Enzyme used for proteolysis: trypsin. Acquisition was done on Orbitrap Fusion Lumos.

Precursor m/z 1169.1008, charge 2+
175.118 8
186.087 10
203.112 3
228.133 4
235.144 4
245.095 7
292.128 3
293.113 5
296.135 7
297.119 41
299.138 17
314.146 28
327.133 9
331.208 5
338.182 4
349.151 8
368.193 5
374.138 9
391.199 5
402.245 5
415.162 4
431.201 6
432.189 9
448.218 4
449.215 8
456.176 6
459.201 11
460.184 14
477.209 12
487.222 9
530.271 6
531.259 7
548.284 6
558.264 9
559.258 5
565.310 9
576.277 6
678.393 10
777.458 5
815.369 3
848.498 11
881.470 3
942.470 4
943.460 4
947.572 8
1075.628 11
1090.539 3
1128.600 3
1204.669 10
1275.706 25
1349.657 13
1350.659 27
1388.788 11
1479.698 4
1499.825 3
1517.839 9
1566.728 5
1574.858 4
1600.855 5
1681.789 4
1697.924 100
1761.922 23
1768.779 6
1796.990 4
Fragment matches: 175.118 is y1, 331.208 is y3, 402.245 is y4, 565.310 is y5, 678.393 is y6, 777.458 is y7, 848.498 is y8, 947.572 is y9, 1075.628 is y10, 1204.669 is y11, 1275.706 is y12, 1388.788 is y13, 1517.839 is y14, 1761.922 is y16, 881.470 is y16 2+, 186.087 is b2, 314.146 is b3, 477.209 is b4, 576.277 is b5, 548.284 is y5-NH3, 1499.825 is y14-H2O, 1697.924 is y16-CH4SO, 1796.990 is y17-CH4SO, 296.135 is b3-H2O, 297.119 is b3-NH3, 459.201 is b4-H2O, 460.184 is b4-NH3, 558.264 is b5-H2O, 449.215 is a4, 228.133 is int(QV), 245.095 is int(PM[Oxidation]), 292.128 is int(QY), 349.151 is int(GQY), 374.138 is int(PM[Oxidation]E), 391.199 is int(QYV), 448.218 is int(GQYV), 487.222 is int(PM[Oxidation]EI)
Best candidate: QGQYVPM[Oxidation]EIAEQVAVIYAGVR
Confidence in the match: 99%
Elemental formula: C104H165N27O32S | Theoretical neutral mass: 2336.1835 Da | Precursor mass error: +1.5 ppm | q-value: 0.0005 | Precursor neutral mass: 2336.187 Da